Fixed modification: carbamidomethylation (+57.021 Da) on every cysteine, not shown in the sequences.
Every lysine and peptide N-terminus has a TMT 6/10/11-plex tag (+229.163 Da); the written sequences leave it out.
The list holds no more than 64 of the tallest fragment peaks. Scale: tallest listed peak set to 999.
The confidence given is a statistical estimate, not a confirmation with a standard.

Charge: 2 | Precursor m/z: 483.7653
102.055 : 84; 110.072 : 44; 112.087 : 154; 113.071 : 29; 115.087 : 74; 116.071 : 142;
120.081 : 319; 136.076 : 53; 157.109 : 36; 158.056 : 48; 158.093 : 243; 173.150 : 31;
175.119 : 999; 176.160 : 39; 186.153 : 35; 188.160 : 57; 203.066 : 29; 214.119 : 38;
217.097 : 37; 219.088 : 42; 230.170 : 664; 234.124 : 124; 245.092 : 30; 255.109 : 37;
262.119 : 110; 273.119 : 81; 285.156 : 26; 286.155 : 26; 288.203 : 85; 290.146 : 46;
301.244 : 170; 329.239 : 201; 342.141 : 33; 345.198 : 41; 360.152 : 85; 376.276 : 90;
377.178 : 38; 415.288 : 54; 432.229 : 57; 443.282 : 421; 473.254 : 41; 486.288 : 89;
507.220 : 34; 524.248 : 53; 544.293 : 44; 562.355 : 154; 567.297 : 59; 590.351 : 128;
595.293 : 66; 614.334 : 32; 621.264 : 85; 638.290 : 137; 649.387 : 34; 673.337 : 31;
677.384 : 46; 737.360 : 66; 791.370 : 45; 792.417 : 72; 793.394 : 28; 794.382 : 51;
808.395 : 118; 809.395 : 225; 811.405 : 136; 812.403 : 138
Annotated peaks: 112.087 imm. R-NH3 | 136.076 imm. Y | 157.109 y1-H2O | 158.093 y1-NH3 | 175.119 y1 | 230.170 intact tag | 273.119 y2-NH3 | 290.146 y2 | 301.244 a1 | 329.239 b1 | 415.288 a3 | 443.282 b3 | 507.220 y4-NH3 | 524.248 y4 | 621.264 y6-NH3 | 638.290 y6 | 649.387 a5 | 677.384 b5 | 792.417 b6
Matches:
1. VGGYADR - 80%

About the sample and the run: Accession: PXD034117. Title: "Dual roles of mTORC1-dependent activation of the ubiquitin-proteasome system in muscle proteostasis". This one is from Mus musculus. The sample: material: skeletal muscle. Proteolytic enzyme: trypsin. Run on Q Exactive HF.